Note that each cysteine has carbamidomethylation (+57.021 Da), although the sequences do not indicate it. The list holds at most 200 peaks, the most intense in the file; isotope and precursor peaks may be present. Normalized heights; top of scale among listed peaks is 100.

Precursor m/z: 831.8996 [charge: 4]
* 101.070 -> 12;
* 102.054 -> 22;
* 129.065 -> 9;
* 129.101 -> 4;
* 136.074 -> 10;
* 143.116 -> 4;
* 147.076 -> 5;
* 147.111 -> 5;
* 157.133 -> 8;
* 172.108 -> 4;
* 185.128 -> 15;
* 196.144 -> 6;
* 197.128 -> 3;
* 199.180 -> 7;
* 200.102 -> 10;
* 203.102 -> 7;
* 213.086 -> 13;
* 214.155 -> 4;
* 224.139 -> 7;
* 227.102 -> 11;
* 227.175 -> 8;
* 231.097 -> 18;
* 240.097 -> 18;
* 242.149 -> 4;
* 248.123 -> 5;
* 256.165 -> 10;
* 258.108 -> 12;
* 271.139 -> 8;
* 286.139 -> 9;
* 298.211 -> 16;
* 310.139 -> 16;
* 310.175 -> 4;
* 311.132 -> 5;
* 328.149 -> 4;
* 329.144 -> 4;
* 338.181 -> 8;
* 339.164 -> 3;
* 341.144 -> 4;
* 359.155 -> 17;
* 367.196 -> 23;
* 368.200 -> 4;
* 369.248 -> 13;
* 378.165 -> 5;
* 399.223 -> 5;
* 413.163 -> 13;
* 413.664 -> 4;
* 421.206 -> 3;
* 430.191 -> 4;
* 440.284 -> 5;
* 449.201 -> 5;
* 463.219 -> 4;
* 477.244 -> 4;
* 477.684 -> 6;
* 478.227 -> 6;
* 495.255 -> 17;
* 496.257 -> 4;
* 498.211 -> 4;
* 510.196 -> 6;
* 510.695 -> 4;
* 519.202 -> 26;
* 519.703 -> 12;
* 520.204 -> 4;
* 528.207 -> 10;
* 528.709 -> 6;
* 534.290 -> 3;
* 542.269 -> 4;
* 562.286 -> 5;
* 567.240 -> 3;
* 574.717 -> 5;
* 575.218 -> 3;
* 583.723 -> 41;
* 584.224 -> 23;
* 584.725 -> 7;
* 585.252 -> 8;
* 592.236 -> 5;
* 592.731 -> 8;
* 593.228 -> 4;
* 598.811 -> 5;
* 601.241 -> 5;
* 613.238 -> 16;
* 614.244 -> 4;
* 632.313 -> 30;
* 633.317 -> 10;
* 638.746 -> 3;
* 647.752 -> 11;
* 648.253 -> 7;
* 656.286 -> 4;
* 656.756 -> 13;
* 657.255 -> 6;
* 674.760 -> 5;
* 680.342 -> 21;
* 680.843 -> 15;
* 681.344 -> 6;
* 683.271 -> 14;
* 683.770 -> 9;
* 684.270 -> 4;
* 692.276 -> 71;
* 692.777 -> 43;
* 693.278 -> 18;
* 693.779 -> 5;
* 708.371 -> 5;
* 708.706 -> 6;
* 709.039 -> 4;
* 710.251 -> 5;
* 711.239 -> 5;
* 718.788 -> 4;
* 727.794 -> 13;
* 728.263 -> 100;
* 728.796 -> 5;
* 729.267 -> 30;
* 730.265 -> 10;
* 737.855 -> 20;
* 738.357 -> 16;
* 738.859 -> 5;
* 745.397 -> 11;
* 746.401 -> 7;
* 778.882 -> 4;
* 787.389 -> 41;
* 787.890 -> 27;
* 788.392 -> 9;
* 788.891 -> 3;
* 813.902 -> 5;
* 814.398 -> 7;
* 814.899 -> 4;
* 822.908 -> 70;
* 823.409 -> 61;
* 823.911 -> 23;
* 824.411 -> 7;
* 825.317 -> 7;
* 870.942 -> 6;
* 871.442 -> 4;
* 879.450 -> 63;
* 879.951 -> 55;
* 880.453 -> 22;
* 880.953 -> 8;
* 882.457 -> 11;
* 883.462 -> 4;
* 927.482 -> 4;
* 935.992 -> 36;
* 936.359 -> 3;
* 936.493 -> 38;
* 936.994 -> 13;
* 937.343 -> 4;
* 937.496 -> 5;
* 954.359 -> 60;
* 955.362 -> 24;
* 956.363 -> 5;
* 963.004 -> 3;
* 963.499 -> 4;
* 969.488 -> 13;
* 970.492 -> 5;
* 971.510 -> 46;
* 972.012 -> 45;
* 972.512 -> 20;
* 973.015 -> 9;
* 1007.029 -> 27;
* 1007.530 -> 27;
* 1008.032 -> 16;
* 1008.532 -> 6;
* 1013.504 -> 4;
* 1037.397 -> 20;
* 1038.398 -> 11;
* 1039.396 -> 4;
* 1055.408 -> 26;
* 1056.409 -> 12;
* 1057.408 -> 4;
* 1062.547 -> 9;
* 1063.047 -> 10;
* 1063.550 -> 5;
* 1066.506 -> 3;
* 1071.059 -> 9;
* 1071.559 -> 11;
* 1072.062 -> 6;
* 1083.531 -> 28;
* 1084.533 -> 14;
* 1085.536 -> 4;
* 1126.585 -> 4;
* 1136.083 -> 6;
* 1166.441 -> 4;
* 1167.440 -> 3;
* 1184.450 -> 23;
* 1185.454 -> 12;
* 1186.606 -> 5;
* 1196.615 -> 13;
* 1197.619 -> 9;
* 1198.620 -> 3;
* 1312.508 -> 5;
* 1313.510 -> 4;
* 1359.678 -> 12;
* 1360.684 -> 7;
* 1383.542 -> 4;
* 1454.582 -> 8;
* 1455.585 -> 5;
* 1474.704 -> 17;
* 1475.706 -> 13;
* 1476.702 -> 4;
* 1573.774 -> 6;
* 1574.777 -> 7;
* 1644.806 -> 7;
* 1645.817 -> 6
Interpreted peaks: 101.07 = a1, 102.05 = immonium E, 129.10 = y1-H2O, 136.07 = immonium Y, 147.08 = y2-NH3++, 147.11 = y1, 157.13 = internal AL-CO, 172.11 = internal QA-CO, 185.13 = internal AL, 199.18 = internal LL-CO, 200.10 = internal QA, 203.10 = internal ET-CO, 213.09 = internal DP, 214.16 = a2, 224.14 = b2-H2O, 227.10 = internal PE, 227.18 = internal LL, 231.10 = internal ET, 240.10 = internal EQ-H2O, 242.15 = b2, 256.17 = internal AAL, 258.11 = internal EQ, 271.14 = internal QAA, 286.14 = internal AVD, 298.21 = internal ALL, 310.14 = internal PET-H2O, 310.18 = y2, 311.13 = internal EQA-H2O, 328.15 = internal PET, 329.14 = internal EQA, 338.18 = b3-H2O, 339.16 = b3-NH3, 341.14 = internal TEQ-H2O, 359.16 = internal TEQ, 367.20 = y3, 368.20 = y3 M+1, 369.25 = internal AALL, 378.17 = internal VDY, 399.22 = internal LAVD, 430.19 = internal TEQA, 449.20 = internal AVDY, 477.24 = y4-H2O, 478.23 = y4-NH3, 495.26 = y4, 496.26 = y4 M+1, 498.21 = b4-H2O, 542.27 = y9++, 585.25 = internal PETEQ, 598.81 = y10++, 613.24 = b5, 614.24 = b5 M+1, 632.31 = y5, 633.32 = y5 M+1, 656.29 = internal PETEQA, 680.34 = y11++, 680.84 = y11++ M+1, 681.34 = y11++ M+2, 710.25 = b6-H2O, 711.24 = b6-NH3, 728.26 = b6, 729.27 = b6 M+1, 730.27 = b6 M+2, 737.86 = y12++, 738.36 = y12++ M+1, 738.86 = y12++ M+2, 745.40 = y6, 746.40 = y6 M+1, 778.88 = y13-NH3++, 787.39 = y13++, 787.89 = y13++ M+1, 788.39 = y13++ M+2, 788.89 = y13++ M+3, 813.90 = y14-H2O++, 814.40 = y14-NH3++, 814.90 = y14-NH3++ M+1, 822.91 = y14++, 823.41 = y14++ M+1, 823.91 = y14++ M+2, 824.41 = y14++ M+3, 825.32 = b7, 870.94 = y15-NH3++, 871.44 = y15-NH3++ M+1, 879.45 = y15++, 879.95 = y15++ M+1, 880.45 = y15++ M+2, 880.95 = y15++ M+3, 882.46 = y7, 883.46 = y7 M+1, 927.48 = y16-NH3++, 935.99 = y16++, 936.49 = y16++ M+1, 936.99 = y16++ M+2, 937.50 = y16++ M+3, 954.36 = b8, 955.36 = b8 M+1, 956.36 = b8 M+2, 963.00 = y17-NH3++, 963.50 = y17-NH3++ M+1, 969.49 = y8, 970.49 = y8 M+1, 971.51 = y17++, 972.01 = y17++ M+1, 972.51 = y17++ M+2, 973.02 = y17++ M+3, 1007.03 = y18++, 1007.53 = y18++ M+1, 1008.03 = y18++ M+2, 1008.53 = y18++ M+3, 1037.40 = b9-H2O, 1038.40 = b9-H2O M+1, 1039.40 = b9-H2O M+2, 1055.41 = b9, 1056.41 = b9 M+1, 1057.41 = b9 M+2, 1062.55 = y19-NH3++, 1063.05 = y19-NH3++ M+1, 1063.55 = y19-NH3++ M+2, 1066.51 = y9-NH3, 1071.06 = y19++, 1071.56 = y19++ M+1, 1072.06 = y19++ M+2, 1083.53 = y9, 1084.53 = y9 M+1, 1085.54 = y9 M+2, 1166.44 = b10-H2O, 1167.44 = b10-H2O M+1, 1184.45 = b10, 1185.45 = b10 M+1, 1196.62 = y10, 1197.62 = y10 M+1, 1198.62 = y10 M+2, 1312.51 = b11, 1313.51 = b11 M+1, 1359.68 = y11, 1360.68 = y11 M+1, 1383.54 = b12, 1454.58 = b13, 1455.59 = b13 M+1, 1474.70 = y12, 1475.71 = y12 M+1, 1476.70 = y12 M+2, 1573.77 = y13, 1574.78 = y13 M+1, 1644.81 = y14, 1645.82 = y14 M+1
Candidates: {"QLNCD(-18.01)DPETEQAALLAVDYINSHIHQGYK": "45%", "QLNCDD(-18.01)PETEQAALLAVDYINSHIHQGYK": "40%"}
Species: Equus caballus; Observed mass: 3323.569 Da

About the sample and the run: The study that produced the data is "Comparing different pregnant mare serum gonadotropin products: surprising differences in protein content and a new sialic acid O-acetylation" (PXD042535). Source species: Equus caballus. Sample conditions: material: pregnant mare serum gonadotropin product; product: company D. Digestion enzyme: trypsin. Source instrument: Q Exactive.